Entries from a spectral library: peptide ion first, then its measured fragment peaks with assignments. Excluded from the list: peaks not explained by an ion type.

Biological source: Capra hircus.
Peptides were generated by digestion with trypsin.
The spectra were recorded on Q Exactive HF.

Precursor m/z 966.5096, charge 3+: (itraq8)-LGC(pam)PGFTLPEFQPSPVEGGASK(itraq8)
(101.071,10) immonium Q
(155.082,8) int PG
(157.098,12) int PS-28
(167.082,12) int PS-18
(169.134,55) int PV-28
(185.093,14) int PS
(197.129,22) int PV
(199.108,41) int PE-28
(227.103,100) int PE
(276.133,9) int FQ
(305.208,14) cleaved tag
(326.172,11) int PVE
(374.169,26) int PEF
(418.293,54) b1
(451.313,25) y1
(475.313,41) b2
(502.231,23) int PEFQ
(524.798,16) y8^2
(538.345,31) y2
(609.384,8) y3
(621.370,35) a3
(649.362,88) b3
(666.405,16) y4
(723.430,57) y5
(803.438,28) b5
(852.467,43) y6
(950.507,23) b6
(951.523,14) y7
(1033.536,32) b7-18
(1048.594,33) y8
(1051.554,37) b7
(1135.617,8) y9
(1136.639,10) a8
(1146.622,14) b8-18
(1164.641,33) b8
(1232.669,35) y10
Probability correct: 90%

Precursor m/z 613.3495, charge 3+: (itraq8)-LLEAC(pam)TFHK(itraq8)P
(102.055,8) immonium E
(110.071,100) immonium H
(243.134,3) int LE
(257.139,3) int FH-28
(285.134,3) int FH
(305.210,57) cleaved tag
(390.297,4) a1
(418.294,32) b1
(503.386,3) a2
(531.379,20) b2
(548.369,19) y2
(632.423,3) a3
(660.422,32) b3
(685.435,5) y3
(731.460,18) b4
(832.487,2) y4
(877.507,3) a5
(905.510,7) b5
(988.546,8) b6-18
(1006.554,5) b6
(1135.605,3) b7-18
(1153.620,3) b7
Probability correct: 90%